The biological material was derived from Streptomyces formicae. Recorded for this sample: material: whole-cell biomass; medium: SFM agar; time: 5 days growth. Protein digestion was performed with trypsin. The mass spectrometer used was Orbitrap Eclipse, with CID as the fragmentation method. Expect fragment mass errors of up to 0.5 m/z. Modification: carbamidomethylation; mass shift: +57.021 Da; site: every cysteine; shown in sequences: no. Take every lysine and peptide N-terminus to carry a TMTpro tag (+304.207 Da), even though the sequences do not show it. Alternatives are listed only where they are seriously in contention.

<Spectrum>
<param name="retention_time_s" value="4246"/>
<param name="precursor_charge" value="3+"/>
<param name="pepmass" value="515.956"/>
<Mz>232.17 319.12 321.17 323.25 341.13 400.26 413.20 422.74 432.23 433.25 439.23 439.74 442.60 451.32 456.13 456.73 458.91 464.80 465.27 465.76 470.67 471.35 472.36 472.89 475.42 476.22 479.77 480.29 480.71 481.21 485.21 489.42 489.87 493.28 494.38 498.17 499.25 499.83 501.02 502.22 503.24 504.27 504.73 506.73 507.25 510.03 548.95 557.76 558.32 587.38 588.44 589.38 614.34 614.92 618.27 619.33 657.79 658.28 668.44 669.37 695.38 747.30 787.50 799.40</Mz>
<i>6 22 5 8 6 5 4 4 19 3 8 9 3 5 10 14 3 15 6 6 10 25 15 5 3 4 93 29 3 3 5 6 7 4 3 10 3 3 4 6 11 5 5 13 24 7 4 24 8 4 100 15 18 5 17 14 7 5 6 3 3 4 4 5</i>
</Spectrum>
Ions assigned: 232.17 y2+, 319.12 y3+, 432.23 y4+, 503.24 y5+, 618.27 y6+, 747.30 y7+, 479.77 y9++, 588.44 b3+, 799.40 b5+, 464.80 b6++, 557.76 b8++, 614.34 b9++, 485.21 y5-H2O+, 470.67 y9-H2O++, 433.25 y4+ 13C, 589.38 b3+ 13C
ID: LGLPNEDALSGR 99%
Chemical formula: C60[13C]7H113N17[15N]2O22
Theoretical neutral mass: 1544.8483 Da
Bonds covered: 7 of 11
Protein match: Thioredoxin reductase (KY5_4053, A0A291QBI7)
Taxon: Streptomyces formicae
Neutral mass: 1544.846 Da